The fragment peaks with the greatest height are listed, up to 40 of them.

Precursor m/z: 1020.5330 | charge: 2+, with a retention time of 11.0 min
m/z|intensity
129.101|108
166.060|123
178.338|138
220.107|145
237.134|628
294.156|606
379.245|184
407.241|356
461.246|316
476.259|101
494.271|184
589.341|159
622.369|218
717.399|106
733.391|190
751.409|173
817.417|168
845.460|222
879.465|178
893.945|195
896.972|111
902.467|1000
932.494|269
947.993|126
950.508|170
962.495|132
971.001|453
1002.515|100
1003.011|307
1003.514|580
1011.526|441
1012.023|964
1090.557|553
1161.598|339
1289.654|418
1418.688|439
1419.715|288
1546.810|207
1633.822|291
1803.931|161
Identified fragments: 461.246 -> y4, 589.341 -> y5, 717.399 -> y6, 845.460 -> y8, 932.494 -> y9, 1090.557 -> y11, 1161.598 -> y12, 1289.654 -> y13, 1418.688 -> y14, 1633.822 -> y16, 817.417 -> y16++, 1803.931 -> y18, 902.467 -> y18++, 971.001 -> y19++, 237.134 -> b2, 294.156 -> b3, 407.241 -> b4, 494.271 -> b5, 622.369 -> b6, 751.409 -> b7, 879.465 -> b8, 950.508 -> b9, 896.972 -> b18++, 476.259 -> b5-H2O, 733.391 -> b7-H2O, 379.245 -> a4, 1011.526 -> p-H2O++, 1012.023 -> p-NH3++
Sequence: VHGLSKEQASASGAQKGRTQ (near certain)
Modified residues: none; Calculated monoisotopic mass: 2039.0508 Da; Explained intensity: 79%; Cleavages seen: 15 of 19; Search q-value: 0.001; Source protein: Semenogelin-2 (SEMG2, Q02383); Location: 168-187; Neutral mass: 2039.051 Da; Specificity: one end was not made by the enzyme

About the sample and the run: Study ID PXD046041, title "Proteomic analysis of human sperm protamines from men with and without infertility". Sample species: Homo sapiens. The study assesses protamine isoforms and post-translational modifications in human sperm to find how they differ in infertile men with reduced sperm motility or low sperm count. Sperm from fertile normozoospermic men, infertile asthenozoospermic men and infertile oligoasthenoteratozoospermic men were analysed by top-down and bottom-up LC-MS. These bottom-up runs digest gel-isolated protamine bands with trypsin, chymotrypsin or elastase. Experimental condition: material: sperm; extract: acid-extracted protamines, gel bands of protamine 1 and 2. The sample was digested using chymotrypsin. Source instrument: Orbitrap Fusion Lumos.